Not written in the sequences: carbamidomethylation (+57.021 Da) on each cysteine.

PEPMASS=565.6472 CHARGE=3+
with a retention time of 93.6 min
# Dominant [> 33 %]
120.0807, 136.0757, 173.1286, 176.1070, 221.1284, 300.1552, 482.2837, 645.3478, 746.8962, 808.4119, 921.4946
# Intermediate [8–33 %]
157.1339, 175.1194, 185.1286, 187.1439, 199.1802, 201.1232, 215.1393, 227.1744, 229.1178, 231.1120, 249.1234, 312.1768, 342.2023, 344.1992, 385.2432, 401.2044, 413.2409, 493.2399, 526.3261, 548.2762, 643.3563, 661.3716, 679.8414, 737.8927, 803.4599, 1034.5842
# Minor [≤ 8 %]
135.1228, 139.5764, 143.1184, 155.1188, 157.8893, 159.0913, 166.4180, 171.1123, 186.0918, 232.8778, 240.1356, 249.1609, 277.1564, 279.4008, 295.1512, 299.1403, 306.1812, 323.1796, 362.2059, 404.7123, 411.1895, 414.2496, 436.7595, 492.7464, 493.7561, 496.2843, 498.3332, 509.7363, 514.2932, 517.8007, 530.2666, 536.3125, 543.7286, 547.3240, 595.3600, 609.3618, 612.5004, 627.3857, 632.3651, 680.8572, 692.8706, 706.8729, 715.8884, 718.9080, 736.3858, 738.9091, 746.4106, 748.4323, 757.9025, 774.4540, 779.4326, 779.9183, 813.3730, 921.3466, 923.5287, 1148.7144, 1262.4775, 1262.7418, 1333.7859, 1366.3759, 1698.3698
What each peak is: 175.1194 y1+, 312.1768 y2+, 482.2837 y4+, 645.3478 y5+, 323.1796 y5++, 808.4119 y6+, 404.7123 y6++, 921.4946 y7+, 1034.5842 y8+, 517.8007 y8++, 249.1234 b2+, 362.2059 b3+, 548.2762 b5+, 661.3716 b6+, 774.4540 b7+, 295.1512 y2-NH3+, 231.1120 b2-H2O+, 344.1992 b3-H2O+, 530.2666 b5-H2O+, 643.3563 b6-H2O+, 221.1284 a2+, 143.1184 int GL-CO, 157.1339 int LA-CO, 171.1123 int GL, 185.1286 int LA, 187.1439 int TL-CO, 199.1802 int IL-CO, 201.1232 int DI-CO, 215.1393 int TL, 227.1744 int IL, 229.1178 int DI, 249.1609 int LY-CO, 277.1564 int LY, 300.1552 int LAD, 342.2023 int DIL, 401.2044 int TLAD, 413.2409 int LADI, 120.0807 immonium F, 136.0757 immonium Y, 414.2496 int LADI isotope
Potential peptides:
#1 FTLADILLYYGLHR [99%]
Modifications: none; Chemical formula: C82H123N19O20; Calculated mass: 1693.9192 Da; Backbone bonds with an ion: 10 of 13; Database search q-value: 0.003; Protein match: Eukaryotic translation elongation factor 1 epsilon-1 (EEF1E1, O43324); Species: Homo sapiens; Observed mass: 1693.920 Da; Peptide ends: one end was not made by the enzyme; Residues the ladder does not order: F1-T2, A4-D5, G11-L12

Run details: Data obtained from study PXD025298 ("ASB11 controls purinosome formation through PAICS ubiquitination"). Sample source (organism): Homo sapiens. SILAC-labelled (Arg10/Lys6 vs light) human kidney cells treated with 1 mM MG132 for 16 h; urea lysis, Lys-C/trypsin digestion, anti-K-ε-GG ubiquitin remnant enrichment, nanoLC-MS/MS on Orbitrap Elite. Experimental condition: material: kidney cells; treatment: proteasome inhibitor MG132; dose: 1 mM; time: 16 hours; medium: SILAC DMEM with 10% dialyzed fetal bovine serum; extract: K-ε-GG ubiquitin remnant peptide enrichment; method: SILAC (heavy Arg10/Lys6 vs light), Orbitrap Elite; silac mix: ASB11 overexpression (heavy) vs empty vector (light). Digestion of the proteins employed trypsin. The experiment used HCD for fragmentation.